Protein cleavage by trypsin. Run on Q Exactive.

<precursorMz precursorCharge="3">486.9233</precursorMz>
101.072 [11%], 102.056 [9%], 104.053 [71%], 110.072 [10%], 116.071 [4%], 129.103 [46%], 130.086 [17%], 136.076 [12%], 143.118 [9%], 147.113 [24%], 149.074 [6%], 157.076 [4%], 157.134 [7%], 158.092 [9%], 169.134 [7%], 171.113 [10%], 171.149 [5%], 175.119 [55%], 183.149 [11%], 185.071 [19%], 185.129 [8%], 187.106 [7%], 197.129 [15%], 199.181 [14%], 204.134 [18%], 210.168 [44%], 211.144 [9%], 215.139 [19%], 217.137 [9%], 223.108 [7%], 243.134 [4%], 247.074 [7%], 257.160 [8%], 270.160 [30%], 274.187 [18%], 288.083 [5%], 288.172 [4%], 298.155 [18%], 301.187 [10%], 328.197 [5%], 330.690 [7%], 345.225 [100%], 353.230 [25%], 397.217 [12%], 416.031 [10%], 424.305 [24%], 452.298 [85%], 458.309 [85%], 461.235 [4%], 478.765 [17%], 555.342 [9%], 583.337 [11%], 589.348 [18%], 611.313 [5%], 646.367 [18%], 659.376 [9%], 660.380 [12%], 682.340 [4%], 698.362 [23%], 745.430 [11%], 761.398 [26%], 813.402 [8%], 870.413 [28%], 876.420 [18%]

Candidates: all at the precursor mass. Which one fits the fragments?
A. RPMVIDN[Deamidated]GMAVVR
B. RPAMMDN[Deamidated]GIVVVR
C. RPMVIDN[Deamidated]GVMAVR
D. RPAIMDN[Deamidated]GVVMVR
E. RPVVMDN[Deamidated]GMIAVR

The answer is E, RPVVMDN[Deamidated]GMIAVR.

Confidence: very strong, 99%
Identified fragments: M immonium 104.053; internal AV-CO 143.118; internal IA-CO 157.134; y1-NH3 158.092; internal PV-CO 169.134; internal AV 171.113; y1 175.119; internal IA 185.129; internal PV 197.129; internal MD 247.074; y2-NH3 257.160; y2 274.187; internal DN[Deamidated]G 288.083; y3-NH3 328.197; y3 345.225; b3 353.230; a4 424.305; b4 452.298; y4 458.309; a5 555.342; b5 583.337; y5 589.348; y6 646.367; b6 698.362; y7 761.398; b8 870.413; y8 876.420